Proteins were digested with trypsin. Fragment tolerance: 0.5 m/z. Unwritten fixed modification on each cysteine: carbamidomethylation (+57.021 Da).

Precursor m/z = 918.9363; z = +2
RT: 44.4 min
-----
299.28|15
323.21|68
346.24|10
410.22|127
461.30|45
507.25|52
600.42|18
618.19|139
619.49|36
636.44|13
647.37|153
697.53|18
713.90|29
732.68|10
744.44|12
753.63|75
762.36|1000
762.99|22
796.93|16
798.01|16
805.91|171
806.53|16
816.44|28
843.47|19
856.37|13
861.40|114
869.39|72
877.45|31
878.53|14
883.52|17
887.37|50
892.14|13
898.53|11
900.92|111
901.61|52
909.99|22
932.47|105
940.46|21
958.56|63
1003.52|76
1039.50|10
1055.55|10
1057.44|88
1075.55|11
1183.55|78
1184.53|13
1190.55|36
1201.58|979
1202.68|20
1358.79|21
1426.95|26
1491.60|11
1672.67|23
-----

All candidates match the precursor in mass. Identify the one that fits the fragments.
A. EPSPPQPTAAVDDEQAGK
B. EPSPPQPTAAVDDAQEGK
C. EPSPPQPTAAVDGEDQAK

C fits best. b and y ion matches: 12 for A, 13 for B and 15 for C.

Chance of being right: 99%
Ion assignments:
y3	346.24
y4	461.30
b6-18	618.19
b6-17	619.49
y6	647.37
y14(2+)	713.90
y15-18(2+)	753.63
y7	762.36
y16(2+)	805.91
b8-18	816.44
y8	861.40
a9	877.45
b9-18	887.37
parent-18(2+)	909.99
y9	932.47
b10-18	958.56
y10	1003.52
b11-18	1057.44
b11	1075.55
y12-18	1183.55
b12	1190.55
y12	1201.58
y12 isotope	1202.68
b14-18	1358.79
b17-18	1672.67